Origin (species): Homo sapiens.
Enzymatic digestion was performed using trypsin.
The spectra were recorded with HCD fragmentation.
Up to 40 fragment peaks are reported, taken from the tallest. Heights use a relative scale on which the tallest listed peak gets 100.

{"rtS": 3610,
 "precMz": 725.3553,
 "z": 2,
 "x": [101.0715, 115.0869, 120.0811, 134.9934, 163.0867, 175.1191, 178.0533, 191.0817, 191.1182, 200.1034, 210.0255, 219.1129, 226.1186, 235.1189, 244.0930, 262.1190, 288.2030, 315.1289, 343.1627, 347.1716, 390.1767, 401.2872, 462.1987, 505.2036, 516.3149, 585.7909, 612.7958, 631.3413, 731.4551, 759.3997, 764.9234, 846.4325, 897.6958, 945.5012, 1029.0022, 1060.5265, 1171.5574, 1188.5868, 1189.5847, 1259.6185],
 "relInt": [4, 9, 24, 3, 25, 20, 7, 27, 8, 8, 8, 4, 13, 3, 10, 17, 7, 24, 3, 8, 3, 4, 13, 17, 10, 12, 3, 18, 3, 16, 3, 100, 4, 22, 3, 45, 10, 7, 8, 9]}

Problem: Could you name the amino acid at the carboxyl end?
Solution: Arginine [R].

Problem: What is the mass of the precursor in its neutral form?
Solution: 1448.696 Da, the result of (m/z minus 1.00728) times 2.

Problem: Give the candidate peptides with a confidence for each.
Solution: (carb)-FAQDVSQDDLIR
ID confidence: very high

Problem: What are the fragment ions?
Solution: 175.1191 -> y1, 288.2030 -> y2, 401.2872 -> y3, 516.3149 -> y4, 631.3413 -> y5, 759.3997 -> y6, 846.4325 -> y7, 945.5012 -> y8, 1060.5265 -> y9, 1188.5868 -> y10, 1259.6185 -> y11, 191.0817 -> b1, 262.1190 -> b2, 390.1767 -> b3, 505.2036 -> b4, 1171.5574 -> y10-NH3, 585.7909 -> y10-H2O(2+), 163.0867 -> a1, 200.1034 -> int(AQ), 244.0930 -> int(QD), 315.1289 -> int(AQD), 343.1627 -> int(QDV), 101.0715 -> Q immonium, 120.0811 -> F immonium, 1189.5847 -> y10 iso1

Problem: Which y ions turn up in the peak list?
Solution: y1, y2, y3, y4, y5, y6, y7, y8, y9, y10 and y11.

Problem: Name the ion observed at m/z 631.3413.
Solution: For m/z 631.3413, the assignment is y5: the last 5 residues (DDLIR), charge 1+.

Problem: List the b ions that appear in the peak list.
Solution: b1, b2, b3 and b4.